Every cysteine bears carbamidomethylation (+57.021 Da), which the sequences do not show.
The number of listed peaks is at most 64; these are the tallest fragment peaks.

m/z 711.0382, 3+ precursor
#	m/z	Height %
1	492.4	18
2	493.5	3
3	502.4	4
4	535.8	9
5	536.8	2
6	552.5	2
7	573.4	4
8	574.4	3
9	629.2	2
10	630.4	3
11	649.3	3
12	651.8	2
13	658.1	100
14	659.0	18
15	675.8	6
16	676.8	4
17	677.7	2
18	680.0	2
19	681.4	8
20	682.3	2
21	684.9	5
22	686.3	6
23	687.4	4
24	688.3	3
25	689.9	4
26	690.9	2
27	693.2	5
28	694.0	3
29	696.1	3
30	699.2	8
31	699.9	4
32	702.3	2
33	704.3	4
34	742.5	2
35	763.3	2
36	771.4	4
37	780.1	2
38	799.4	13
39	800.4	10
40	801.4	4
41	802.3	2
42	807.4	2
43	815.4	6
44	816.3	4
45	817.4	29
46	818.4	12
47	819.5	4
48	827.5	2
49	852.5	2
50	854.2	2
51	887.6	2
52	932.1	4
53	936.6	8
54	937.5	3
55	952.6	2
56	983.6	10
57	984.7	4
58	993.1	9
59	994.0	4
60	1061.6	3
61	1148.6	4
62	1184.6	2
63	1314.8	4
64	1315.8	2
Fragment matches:
492.4 y9++
502.4 y4
535.8 y10++
573.4 y5
658.1 y12++
704.3 b6
799.4 b7-H2O
817.4 b7
818.4 b7 iso1
983.6 y9
984.7 y9 iso1
993.1 b18++
1061.6 b9
1148.6 b10
1314.8 y12
1315.8 y12 iso1
First choice: ELSMENIPFSPAELAELLK, almost certain, 99%
Modifications: none | Molecular formula: C96H155N21O31S | Calculated monoisotopic mass: 2130.0919 Da | Matched intensity: 56% | Bond coverage: 7 of 18 | From protein: Aspartyl/glutamyl-tRNA(Asn/Gln) amidotransferase subunit B (gatB, A0AAC9QV56) | Species: Eubacterium limosum | Neutral mass: 2130.093 Da | Residues the ladder does not order: E1-N6, P8-F9, P11-L14, E16-L18

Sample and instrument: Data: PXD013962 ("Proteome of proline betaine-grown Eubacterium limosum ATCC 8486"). This one is from Eubacterium limosum. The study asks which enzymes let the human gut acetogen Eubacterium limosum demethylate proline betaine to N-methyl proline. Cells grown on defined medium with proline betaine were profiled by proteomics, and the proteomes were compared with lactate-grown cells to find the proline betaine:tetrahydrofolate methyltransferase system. Recorded for this sample: strain: ATCC 8486; material: cells; medium: defined medium with 50 mM proline betaine; treatment: growth substrate proline betaine. The digesting enzyme was trypsin. The peptides were measured on Orbitrap Fusion. Fragment m/z values are accurate only to about 0.5.